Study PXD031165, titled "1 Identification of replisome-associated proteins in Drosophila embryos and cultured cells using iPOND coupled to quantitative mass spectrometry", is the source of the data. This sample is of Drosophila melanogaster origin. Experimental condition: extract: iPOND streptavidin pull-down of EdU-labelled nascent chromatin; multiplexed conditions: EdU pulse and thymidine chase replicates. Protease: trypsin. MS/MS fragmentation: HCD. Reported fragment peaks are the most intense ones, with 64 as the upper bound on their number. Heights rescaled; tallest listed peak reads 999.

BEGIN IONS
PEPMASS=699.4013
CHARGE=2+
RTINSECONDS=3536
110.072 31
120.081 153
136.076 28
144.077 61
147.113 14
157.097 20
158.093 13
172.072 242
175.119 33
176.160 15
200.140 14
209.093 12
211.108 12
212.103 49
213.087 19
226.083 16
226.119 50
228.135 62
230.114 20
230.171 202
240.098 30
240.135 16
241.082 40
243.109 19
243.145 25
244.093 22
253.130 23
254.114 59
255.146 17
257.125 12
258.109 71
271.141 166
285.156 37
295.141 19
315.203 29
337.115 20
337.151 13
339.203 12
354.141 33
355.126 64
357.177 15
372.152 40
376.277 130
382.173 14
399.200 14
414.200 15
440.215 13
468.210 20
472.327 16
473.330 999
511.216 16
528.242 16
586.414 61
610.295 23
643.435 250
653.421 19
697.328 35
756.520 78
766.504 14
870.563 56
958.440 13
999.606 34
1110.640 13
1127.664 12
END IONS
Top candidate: NGVQENLGLPK(tmt), 99%
Formula: C58[13C]4H105N16[15N]O19
Theoretical neutral mass: 1396.7877 Da
Explained intensity: 77%
Bonds covered: 9 of 10
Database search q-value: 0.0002
Source protein: Malate dehydrogenase, mitochondrial (Mdh2, Q9VEB1)
Neutral mass: 1396.788 Da
Ion assignments:
| m/z | ion |
|---|---|
| 144.077 | a2 |
| 157.097 | int. GV |
| 172.072 | b2 |
| 200.140 | int. VQ-CO |
| 226.083 | int. EN-H2O |
| 228.135 | int. VQ |
| 230.114 | int. QE-CO |
| 230.171 | tag ion |
| 240.098 | int. QE-H2O |
| 243.145 | a3 |
| 244.093 | int. EN |
| 253.130 | b3-H2O |
| 254.114 | b3-NH3 |
| 258.109 | int. QE |
| 271.141 | b3 |
| 285.156 | int. GVQ |
| 354.141 | int. QEN-H2O |
| 357.177 | int. VQE |
| 372.152 | int. QEN |
| 376.277 | y1 |
| 382.173 | b4-NH3 |
| 399.200 | b4 |
| 414.200 | int. GVQE |
| 473.330 | y2 |
| 511.216 | b5-NH3 |
| 528.242 | b5 |
| 586.414 | y3 |
| 643.435 | y4 |
| 756.520 | y5 |
| 870.563 | y6 |
| 999.606 | y7 |
| 1110.640 | y8-NH3 |
| 1127.664 | y8 |